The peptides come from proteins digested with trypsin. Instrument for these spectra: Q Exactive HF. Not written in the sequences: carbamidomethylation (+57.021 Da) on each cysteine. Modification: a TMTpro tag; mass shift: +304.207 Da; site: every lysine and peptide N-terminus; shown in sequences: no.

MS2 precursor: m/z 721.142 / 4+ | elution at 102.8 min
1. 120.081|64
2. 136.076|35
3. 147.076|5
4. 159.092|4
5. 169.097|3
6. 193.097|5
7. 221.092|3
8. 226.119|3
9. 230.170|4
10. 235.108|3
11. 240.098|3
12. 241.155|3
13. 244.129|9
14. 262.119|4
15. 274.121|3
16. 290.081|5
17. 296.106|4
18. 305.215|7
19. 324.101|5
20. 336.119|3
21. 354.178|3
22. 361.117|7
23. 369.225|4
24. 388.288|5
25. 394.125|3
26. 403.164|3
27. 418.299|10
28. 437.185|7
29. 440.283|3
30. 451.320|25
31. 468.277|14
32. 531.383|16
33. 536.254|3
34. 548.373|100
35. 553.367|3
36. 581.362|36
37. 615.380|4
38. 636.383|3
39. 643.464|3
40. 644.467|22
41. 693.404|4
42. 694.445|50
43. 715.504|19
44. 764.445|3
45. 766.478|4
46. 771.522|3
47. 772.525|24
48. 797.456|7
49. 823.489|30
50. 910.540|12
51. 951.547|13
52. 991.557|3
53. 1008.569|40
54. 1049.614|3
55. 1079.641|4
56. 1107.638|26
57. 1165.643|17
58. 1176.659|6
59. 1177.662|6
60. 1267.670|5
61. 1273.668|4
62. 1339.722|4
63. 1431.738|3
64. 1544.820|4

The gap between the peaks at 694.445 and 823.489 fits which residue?
Gap of 129.044 observed, consistent with residue mass 129.043 for glutamate (E).

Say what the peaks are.
451.320 [y1] | 548.373 [y2] | 766.478 [y4] | 468.277 [b1] | 581.362 [b2] | 694.445 [b3] | 823.489 [b4] | 951.547 [b5] | 1008.569 [b6] | 1107.638 [b7] | 1267.670 [b8] | 440.283 [a1] | 553.367 [a2] | 1079.641 [a7] | 274.121 [LC internal] | 290.081 [CE internal] | 296.106 [CY-28 internal] | 324.101 [CY internal] | 361.117 [CEA internal] | 403.164 [LCE internal] | 437.185 [CYL internal] | 536.254 [VCYL internal] | 120.081 [imm(F)] | 136.076 [imm(Y)] | 305.215 [tag ion]

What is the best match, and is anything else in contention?
YIIEQGVCYLVLCEAAFPK, probability 99%